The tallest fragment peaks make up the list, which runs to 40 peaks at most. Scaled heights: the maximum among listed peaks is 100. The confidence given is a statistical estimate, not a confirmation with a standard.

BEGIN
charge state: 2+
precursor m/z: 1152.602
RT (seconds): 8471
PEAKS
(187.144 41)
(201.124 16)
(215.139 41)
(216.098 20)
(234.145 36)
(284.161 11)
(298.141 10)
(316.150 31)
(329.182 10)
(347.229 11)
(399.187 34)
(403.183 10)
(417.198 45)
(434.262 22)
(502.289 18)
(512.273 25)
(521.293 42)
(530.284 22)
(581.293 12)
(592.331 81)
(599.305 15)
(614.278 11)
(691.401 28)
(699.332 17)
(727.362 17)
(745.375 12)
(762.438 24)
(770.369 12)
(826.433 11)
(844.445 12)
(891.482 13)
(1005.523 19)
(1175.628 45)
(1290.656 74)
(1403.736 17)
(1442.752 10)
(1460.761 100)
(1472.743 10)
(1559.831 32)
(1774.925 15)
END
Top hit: TLSDLSQVGLN[+0.9840]GLNEAVASSISK
Confidence: almost certain
Mods: deamidation on N11
Theoretical neutral mass: 2303.1856 Da
Bond coverage: 17 of 22
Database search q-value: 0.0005
Neutral mass: 2303.189 Da
Labelled peaks:
y15 1460.761
y6 592.331
y13 1290.656
y12 1175.628
b4 417.198
y5 521.293
a2 187.144
b2 215.139
y2 234.145
b4-H2O 399.187
y16 1559.831
internal LSD 316.150
y7 691.401
b5-H2O 512.273
y8 762.438
b5 530.284
y4 434.262
internal SQ 216.098
y10 1005.523
a5 502.289
y14 1403.736
b7-H2O 727.362
internal LS 201.124
y18 1774.925
b6-H2O 599.305
y9 891.482
b7 745.375
b8 844.445
b3-H2O 284.161
b8-H2O 826.433
y3 347.229
internal LSQ 329.182
internal SDLS 403.183
y15-H2O 1442.752
internal LSD-H2O 298.141

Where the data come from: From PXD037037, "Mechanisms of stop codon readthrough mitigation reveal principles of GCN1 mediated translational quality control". Species in the dataset: Caenorhabditis elegans and Homo sapiens. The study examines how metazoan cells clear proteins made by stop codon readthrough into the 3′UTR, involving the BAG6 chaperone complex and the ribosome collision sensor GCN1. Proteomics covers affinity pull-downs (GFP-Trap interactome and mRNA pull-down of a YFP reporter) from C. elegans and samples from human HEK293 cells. Peptides were produced with trypsin as the protease. Tandem mass spectra were obtained on Q Exactive HF by means of HCD fragmentation.